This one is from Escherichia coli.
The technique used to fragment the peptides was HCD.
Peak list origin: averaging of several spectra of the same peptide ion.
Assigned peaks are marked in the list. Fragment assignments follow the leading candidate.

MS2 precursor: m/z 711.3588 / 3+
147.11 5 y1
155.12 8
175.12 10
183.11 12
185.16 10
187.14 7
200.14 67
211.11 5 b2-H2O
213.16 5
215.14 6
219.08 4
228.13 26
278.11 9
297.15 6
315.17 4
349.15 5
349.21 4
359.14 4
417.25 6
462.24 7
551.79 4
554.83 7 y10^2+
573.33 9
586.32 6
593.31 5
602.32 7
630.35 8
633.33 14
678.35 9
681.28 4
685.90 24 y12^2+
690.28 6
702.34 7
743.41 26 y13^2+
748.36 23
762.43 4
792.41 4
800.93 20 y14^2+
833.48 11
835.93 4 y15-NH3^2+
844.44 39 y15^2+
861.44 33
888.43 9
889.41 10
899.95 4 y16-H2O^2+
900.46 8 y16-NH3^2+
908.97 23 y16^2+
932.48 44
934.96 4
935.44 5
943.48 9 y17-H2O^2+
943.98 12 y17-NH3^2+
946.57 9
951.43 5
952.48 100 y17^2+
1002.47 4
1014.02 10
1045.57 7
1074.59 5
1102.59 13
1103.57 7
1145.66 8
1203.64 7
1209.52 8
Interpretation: N(+0.98)LSESN(+0.98)DYVPRPASRPVTK
Conf.: 90%
Mods: deamidation on N1 and deamidation on N6
Elemental formula: C91H146N26O33
Monoisotopic mass: 2131.0546 Da
Share of listed intensity explained: 36%
Cleavages seen: 8 of 18
Source protein: tRNA (guanine-N(7)-)-methyltransferase (trmB, P0A8I5)
Species: Escherichia coli